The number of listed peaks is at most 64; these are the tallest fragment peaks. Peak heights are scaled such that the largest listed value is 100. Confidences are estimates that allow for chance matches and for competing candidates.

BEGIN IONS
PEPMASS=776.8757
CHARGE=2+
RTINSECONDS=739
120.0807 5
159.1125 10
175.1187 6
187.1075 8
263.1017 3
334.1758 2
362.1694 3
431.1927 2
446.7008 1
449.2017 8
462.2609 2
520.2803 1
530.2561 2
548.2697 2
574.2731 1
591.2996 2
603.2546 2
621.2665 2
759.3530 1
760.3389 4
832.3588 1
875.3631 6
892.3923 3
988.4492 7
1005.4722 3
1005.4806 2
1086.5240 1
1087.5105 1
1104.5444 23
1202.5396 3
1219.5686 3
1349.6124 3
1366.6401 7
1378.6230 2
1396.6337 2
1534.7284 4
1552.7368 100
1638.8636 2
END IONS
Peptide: SVFDVLDGEEMRR, 0.99
Modified residues: none | Monoisotopic mass: 1551.7351 Da | Precursor error: +1.1 ppm | Cleavages seen: 8 of 12 | Neutral mass: 1551.737 Da | Order not fixed by the main ion series: S1-V2, D7-E9, M11-R12
Ion assignments: 175.1187 (y1); 462.2609 (y3); 591.2996 (y4); 892.3923 (y7); 446.7008 (y7++); 1005.4806 (y8); 1104.5444 (y9); 1219.5686 (y10); 1366.6401 (y11); 187.1075 (b2); 334.1758 (b3); 449.2017 (b4); 548.2697 (b5); 1378.6230 (b12); 574.2731 (y4-NH3); 759.3530 (y6-H2O); 760.3389 (y6-NH3); 875.3631 (y7-NH3); 988.4492 (y8-NH3); 1086.5240 (y9-H2O); 1087.5105 (y9-NH3); 1202.5396 (y10-NH3); 1349.6124 (y11-NH3); 431.1927 (b4-H2O); 530.2561 (b5-H2O); 159.1125 (a2); 1552.7368 (precursor); 263.1017 (internal FD); 362.1694 (internal VFD); 120.0807 (Imm-F)

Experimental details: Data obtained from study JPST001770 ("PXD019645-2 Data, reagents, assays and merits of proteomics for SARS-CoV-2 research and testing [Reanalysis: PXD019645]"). Proteolysis: trypsin. The instrument in this experiment was Orbitrap Fusion Lumos.